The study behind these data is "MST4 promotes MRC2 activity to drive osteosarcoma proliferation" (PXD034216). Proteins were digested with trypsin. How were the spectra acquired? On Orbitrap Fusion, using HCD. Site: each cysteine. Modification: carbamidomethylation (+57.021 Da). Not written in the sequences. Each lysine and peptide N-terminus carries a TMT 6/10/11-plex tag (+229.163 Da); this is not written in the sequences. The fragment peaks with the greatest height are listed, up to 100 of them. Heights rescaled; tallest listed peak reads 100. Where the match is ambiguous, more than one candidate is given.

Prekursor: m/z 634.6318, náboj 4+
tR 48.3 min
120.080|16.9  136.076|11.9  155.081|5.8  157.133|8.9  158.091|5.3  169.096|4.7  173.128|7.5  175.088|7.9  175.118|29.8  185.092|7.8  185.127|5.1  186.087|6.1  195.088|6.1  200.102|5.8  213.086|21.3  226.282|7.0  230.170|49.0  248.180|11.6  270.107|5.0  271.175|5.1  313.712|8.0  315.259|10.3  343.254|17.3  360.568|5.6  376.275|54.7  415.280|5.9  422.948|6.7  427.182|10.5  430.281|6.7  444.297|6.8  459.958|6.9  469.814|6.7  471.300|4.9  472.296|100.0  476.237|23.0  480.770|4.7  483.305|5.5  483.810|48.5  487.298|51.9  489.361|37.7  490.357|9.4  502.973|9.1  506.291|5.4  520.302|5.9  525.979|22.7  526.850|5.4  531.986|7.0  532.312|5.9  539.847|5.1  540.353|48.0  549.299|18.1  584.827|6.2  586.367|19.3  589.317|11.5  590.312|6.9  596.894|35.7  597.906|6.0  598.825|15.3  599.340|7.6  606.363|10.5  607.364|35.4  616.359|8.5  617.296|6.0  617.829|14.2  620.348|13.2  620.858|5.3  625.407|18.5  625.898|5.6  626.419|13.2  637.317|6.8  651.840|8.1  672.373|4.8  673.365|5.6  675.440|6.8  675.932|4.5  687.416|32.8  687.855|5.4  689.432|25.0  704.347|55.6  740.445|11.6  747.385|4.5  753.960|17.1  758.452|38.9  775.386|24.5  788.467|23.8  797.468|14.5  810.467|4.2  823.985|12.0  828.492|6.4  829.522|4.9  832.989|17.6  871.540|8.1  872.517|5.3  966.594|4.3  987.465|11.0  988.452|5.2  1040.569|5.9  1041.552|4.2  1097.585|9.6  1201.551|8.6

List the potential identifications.
LKEHIIGQESAIATVGAAIR (confidence 98%)

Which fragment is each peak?
y1 175.118
y4 430.281
y5 487.298
y6 586.367
y7 687.416
y8 758.452
y9 871.540
y14^2 672.373
b1 343.254
b3^2 415.280
b4^2 483.810
b5^2 540.353
b5^3 360.568
b6^2 596.894
b7^2 625.407
b8^2 689.432
b8^3 459.958
b9^2 753.960
b9^3 502.973
b10^2 797.468
b10^3 531.986
b11^2 832.989
y1-NH3 158.091
y2-NH3 271.175
y8-H2O 740.445
b10-H2O^2 788.467
b11-H2O^2 823.985
a1 315.259
int(GAA) 200.102
cleaved tag 230.170

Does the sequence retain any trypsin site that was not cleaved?
Total missed: 1 (after K2).